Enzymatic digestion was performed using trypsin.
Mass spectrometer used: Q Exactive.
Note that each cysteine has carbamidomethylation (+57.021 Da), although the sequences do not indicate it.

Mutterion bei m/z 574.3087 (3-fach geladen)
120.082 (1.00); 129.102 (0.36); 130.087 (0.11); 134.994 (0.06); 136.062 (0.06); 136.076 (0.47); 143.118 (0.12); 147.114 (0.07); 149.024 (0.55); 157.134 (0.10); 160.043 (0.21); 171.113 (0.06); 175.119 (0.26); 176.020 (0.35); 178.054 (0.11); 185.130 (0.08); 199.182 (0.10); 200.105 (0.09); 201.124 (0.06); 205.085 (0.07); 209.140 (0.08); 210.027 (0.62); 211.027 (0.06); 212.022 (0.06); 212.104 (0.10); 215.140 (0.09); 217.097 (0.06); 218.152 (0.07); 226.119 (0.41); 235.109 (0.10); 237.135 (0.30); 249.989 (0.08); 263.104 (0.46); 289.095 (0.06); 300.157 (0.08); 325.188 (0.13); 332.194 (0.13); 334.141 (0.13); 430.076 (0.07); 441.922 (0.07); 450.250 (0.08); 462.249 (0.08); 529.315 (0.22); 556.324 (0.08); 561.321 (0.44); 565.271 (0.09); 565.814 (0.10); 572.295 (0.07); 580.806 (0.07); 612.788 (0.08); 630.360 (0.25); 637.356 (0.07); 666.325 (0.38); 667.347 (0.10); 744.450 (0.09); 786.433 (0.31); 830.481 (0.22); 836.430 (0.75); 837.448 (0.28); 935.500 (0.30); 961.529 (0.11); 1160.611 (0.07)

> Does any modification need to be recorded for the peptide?
No, none to report.

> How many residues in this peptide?
It has 15 residues.

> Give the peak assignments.
  175.119 y_1 +R
  450.250 y_3 +FQ
  565.271 y_4 +D
  666.325 y_5 +T
  836.430 y_7 +GI
  935.500 y_8 +V
  1160.611 y_10 +PQ
  580.806 y_10^2
  637.356 y_11^2 +L
  237.135 b_2 +HV
  561.321 b_5 +PNL
  786.433 b_7 +PQ
  572.295 y_10-NH3^2
  209.140 a_2
  325.188 internal PNL
  120.082 immonium F

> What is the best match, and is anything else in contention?
  HVPNLPQVGITDFQR, 99%

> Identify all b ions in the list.
b2, b5 and b7.

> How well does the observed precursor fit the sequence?
With a calculated m/z of 574.3092, the error comes to -0.8 ppm.

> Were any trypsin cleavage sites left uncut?
Zero.